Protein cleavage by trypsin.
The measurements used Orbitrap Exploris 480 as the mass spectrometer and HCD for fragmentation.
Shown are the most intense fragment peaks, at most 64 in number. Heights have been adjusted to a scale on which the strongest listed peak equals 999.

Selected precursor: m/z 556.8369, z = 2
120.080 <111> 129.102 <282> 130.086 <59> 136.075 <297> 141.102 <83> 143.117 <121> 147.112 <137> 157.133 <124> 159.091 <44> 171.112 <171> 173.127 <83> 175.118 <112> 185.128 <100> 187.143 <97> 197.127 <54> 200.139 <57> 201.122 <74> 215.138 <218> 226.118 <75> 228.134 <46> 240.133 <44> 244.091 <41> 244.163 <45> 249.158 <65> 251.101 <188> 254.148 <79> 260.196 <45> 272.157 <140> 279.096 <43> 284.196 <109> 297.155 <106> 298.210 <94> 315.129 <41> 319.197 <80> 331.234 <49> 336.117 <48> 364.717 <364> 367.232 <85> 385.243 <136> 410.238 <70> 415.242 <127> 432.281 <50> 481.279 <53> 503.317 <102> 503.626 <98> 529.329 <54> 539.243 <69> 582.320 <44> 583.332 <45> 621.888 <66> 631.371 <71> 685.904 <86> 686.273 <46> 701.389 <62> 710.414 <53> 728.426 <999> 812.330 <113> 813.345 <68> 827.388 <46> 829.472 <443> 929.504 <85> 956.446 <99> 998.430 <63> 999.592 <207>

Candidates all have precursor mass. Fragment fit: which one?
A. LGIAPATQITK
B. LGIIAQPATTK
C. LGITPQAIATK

LGITPQAIATK, choice C. Counting the matched b and y ions gives 6 for A, 6 for B and 13 for C.

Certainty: 99%
Labelled peaks:
- 147.112: y1 +K
- 319.197: y3 +AT
- 432.281: y4 +I
- 503.317: y5 +A
- 631.371: y6 +Q
- 728.426: y7 +P
- 364.717: y7 2+
- 829.472: y8 +T
- 415.242: y8 2+
- 999.592: y10 +GI
- 171.112: b2 +LG
- 284.196: b3 +I
- 385.243: b4 +T
- 129.102: y1-H2O
- 130.086: y1-NH3
- 710.414: y7-H2O
- 367.232: b4-H2O
- 143.117: a2
- 157.133: int AI-CO
- 185.128: int AI
- 187.143: int IT-CO
- 197.127: int IT-H2O
- 215.138: int IT
- 226.118: int PQ
- 254.148: int GIT-H2O
- 272.157: int GIT
- 297.155: int PQA
- 410.238: int PQAI
- 481.279: int PQAIA
- 582.320: int PQAIAT